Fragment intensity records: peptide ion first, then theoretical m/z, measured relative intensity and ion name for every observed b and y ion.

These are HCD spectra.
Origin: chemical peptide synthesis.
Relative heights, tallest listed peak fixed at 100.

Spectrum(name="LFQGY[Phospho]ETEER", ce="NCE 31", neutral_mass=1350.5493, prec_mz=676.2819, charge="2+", peaks=[(175.119, 17, "y1"), (261.160, 17, "b2"), (304.162, 19, "y2"), (389.218, 5, "b3"), (433.204, 10, "y3"), (534.252, 16, "y4"), (546.206, 14, "y8++"), (619.740, 9, "y9++"), (663.294, 14, "y5"), (906.324, 11, "y6"), (963.346, 100, "y7"), (1091.404, 3, "y8"), (1238.473, 5, "y9")])

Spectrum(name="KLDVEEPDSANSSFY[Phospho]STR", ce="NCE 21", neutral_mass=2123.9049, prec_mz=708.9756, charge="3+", peaks=[(175.119, 7, "y1"), (242.186, 2, "b2"), (276.167, 4, "y2"), (363.199, 22, "y3"), (377.152, 33, "y5++"), (420.668, 42, "y6++"), (456.282, 11, "b4"), (463.727, 4, "b8++"), (464.184, 44, "y7++"), (507.243, 19, "b9++"), (521.206, 52, "y8++"), (542.761, 12, "b10++"), (556.724, 10, "y9++"), (585.324, 19, "b5"), (599.783, 38, "b11++"), (606.228, 89, "y4"), (643.299, 71, "b12++"), (686.815, 13, "b13++"), (706.280, 61, "y12++"), (714.367, 87, "b6"), (753.297, 100, "y5"), (760.349, 7, "b14++"), (770.801, 7, "y13++"), (840.329, 93, "y6"), (881.864, 2, "b15++"), (926.447, 23, "b8"), (927.361, 55, "y7"), (1013.479, 26, "b9"), (1041.404, 38, "y8"), (1084.516, 53, "b10"), (1198.559, 25, "b11"), (1285.591, 8, "b12"), (1372.623, 3, "b13")])

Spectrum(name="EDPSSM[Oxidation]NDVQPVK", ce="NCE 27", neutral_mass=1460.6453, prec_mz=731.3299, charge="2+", peaks=[(147.113, 5, "y1"), (245.077, 2, "b2"), (343.234, 24, "y3"), (471.293, 3, "y4"), (517.253, 1, "y9++"), (570.361, 3, "y5"), (609.295, 100, "y11++"), (666.809, 3, "y12++"), (685.388, 2, "y6"), (799.431, 5, "y7"), (946.466, 5, "y8"), (991.367, 2, "b9"), (1033.498, 7, "y9"), (1119.426, 3, "b10"), (1120.530, 4, "y10"), (1217.583, 4, "y11")])

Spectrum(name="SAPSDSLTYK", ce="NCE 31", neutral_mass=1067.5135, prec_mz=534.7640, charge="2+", peaks=[(147.113, 5, "y1"), (159.076, 9, "b2"), (310.176, 5, "y2"), (411.224, 5, "y3"), (455.729, 100, "y8++"), (611.340, 6, "y5"), (726.367, 14, "y6"), (813.399, 38, "y7"), (910.452, 24, "y8")])

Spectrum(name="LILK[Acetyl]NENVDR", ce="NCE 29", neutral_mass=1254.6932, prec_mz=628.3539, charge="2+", peaks=[(175.119, 11, "y1"), (227.175, 46, "b2"), (290.146, 9, "y2"), (340.259, 5, "b3"), (389.214, 5, "y3"), (458.728, 14, "y7++"), (503.257, 10, "y4"), (510.365, 4, "b4"), (515.270, 50, "y8++"), (571.812, 6, "y9++"), (624.408, 1, "b5"), (632.300, 14, "y5"), (746.343, 80, "y6"), (916.448, 55, "y7"), (1029.532, 100, "y8"), (1142.616, 4, "y9")])

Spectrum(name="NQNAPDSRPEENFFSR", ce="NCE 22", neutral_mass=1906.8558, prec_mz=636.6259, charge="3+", peaks=[(243.109, 28, "b2"), (357.152, 7, "b3"), (428.189, 18, "b4"), (513.238, 2, "y8++"), (591.289, 2, "y9++"), (634.805, 27, "y10++"), (640.269, 2, "b6"), (692.318, 2, "y11++"), (740.844, 87, "y12++"), (776.363, 32, "y13++"), (833.384, 100, "y14++")])